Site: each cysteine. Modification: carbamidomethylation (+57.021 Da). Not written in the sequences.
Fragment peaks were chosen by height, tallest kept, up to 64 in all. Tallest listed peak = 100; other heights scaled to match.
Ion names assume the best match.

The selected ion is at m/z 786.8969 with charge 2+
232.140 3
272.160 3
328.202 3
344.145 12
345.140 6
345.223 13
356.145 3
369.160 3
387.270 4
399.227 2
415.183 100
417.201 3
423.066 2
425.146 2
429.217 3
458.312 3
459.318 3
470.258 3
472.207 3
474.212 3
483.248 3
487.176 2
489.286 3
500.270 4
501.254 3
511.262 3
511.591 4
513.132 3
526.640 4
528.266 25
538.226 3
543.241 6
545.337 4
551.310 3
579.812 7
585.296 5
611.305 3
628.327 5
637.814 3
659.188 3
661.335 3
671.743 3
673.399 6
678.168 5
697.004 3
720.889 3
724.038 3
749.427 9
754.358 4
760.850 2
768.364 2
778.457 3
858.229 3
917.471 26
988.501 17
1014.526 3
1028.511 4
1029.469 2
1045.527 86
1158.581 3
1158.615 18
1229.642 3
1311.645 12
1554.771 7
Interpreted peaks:
232.140  y2
328.202  y3-NH3
344.145  b3
345.223  y3
415.183  b4
458.312  y4
500.270  a5
528.266  b5
545.337  y5
579.812  y11++
585.296  b6
673.399  y6
917.471  y8
988.501  y9
1028.511  y10-NH3
1045.527  y10
1158.615  y11
1229.642  y12
Proposed peptides:
#1 DIDAIGAEDQSIIGR (firm)
Chemical formula: C65H109N19O26
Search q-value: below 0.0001
Organism: Brucella abortus
Precursor neutral mass: 1571.779 Da
Stretches of unproven order: D1-D3, E8-D9, G14-R15

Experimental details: This sample is of Brucella abortus origin. Conditions of this sample: material: cell lysate; extract: Strep-tag affinity pull-down of MpcA (MagStrep XT beads). Enzyme: trypsin. Which instrument? timsTOF Pro.